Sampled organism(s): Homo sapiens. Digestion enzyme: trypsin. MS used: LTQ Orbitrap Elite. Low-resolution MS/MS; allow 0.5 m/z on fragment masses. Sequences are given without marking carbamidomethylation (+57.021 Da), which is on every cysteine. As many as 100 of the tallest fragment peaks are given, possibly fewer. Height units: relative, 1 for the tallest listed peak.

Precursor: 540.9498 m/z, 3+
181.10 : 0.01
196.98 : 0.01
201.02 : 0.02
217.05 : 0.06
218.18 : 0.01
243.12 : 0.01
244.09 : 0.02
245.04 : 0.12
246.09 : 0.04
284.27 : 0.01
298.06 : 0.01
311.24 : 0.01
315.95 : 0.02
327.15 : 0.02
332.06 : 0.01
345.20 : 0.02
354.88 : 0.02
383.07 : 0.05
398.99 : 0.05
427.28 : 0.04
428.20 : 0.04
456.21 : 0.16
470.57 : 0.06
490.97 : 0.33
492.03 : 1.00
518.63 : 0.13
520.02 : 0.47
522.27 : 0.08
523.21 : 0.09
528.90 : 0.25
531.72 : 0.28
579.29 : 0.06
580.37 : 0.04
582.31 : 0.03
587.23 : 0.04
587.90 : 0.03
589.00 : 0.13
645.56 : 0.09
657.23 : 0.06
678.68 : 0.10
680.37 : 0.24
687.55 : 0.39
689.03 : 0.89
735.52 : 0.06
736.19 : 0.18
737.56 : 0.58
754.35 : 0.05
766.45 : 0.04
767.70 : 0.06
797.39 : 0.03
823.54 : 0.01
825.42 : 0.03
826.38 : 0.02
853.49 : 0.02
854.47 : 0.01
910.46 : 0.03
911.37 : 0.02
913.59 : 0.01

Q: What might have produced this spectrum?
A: FPSLLTHNENM(ox)VAK(+4), 0.99

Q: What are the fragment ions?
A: 492.03 (y(13)+++) | 689.03 (y(12)++) | 737.56 (y(13)++) | 520.02 (b(9)++) | 736.19 (b(13)++) | 456.21 (b(8)++) | 589.00 (y(10)++) | 245.04 (b(2)) | 645.56 (y(11)++) | 523.21 (y(9)-H2O++) | 217.05 (a(2)) | 398.99 (b(7)++) | 427.28 (b(4)-H2O) | 825.42 (y(7)) | 910.46 (b(8)) | 582.31 (y(5)) | 826.38 (y(7) iso1)

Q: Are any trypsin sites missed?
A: It has none.

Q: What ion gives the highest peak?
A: Identity of m/z 492.03: y(13)+++ - the last 13 residues (PSLLTHNENMVAK), charge 3+.

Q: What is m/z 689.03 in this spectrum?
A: The peak at m/z 689.03 comes from y(12)++, that is, the last 12 residues (SLLTHNENMVAK), charge 2+.